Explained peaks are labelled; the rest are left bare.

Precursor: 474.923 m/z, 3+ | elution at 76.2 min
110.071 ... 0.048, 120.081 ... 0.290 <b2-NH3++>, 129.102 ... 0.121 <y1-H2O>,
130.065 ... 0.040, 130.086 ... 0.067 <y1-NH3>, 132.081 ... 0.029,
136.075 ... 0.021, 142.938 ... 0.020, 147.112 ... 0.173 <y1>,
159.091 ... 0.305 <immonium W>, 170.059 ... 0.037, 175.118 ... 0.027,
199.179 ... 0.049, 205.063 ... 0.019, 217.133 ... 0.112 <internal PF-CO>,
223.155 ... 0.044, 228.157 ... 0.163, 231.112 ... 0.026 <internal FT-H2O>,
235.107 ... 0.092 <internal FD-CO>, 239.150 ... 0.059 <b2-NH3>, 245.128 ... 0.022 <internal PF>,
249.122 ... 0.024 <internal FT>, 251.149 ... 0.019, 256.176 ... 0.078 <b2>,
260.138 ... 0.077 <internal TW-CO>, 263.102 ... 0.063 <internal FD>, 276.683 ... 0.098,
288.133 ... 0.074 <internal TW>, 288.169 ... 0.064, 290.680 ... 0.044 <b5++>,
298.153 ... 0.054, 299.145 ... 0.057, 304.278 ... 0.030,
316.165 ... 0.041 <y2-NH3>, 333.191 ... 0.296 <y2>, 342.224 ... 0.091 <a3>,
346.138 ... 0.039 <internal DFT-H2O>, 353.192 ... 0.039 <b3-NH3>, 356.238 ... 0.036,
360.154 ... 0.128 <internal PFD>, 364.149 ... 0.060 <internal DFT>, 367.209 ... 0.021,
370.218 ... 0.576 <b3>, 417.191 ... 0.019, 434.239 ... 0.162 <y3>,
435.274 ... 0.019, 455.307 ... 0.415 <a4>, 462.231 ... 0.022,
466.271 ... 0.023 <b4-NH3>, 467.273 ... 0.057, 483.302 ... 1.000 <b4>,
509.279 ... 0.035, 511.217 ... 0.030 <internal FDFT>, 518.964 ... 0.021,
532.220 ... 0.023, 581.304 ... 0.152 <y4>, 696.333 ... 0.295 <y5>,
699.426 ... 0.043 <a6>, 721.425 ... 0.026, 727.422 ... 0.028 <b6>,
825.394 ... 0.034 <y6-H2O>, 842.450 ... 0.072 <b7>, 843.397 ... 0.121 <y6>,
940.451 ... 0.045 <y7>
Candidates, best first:
1) VRNLPFDFTWK, 99%
Theoretical neutral mass: 1421.7456 Da
Matched intensity: 83%
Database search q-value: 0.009
Protein: Heterogeneous nuclear ribonucleoprotein M (HNRNPM, P52272)
Residues: 657-667
Protein's organism: Homo sapiens

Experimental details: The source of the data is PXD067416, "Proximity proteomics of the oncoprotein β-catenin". The sample derives from Homo sapiens. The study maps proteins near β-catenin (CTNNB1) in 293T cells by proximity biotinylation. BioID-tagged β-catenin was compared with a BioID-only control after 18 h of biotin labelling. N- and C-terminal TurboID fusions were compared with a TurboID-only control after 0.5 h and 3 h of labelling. Proteins were subjected to digestion with trypsin. Fragmentation by HCD; spectra measured on LTQ Orbitrap Velos.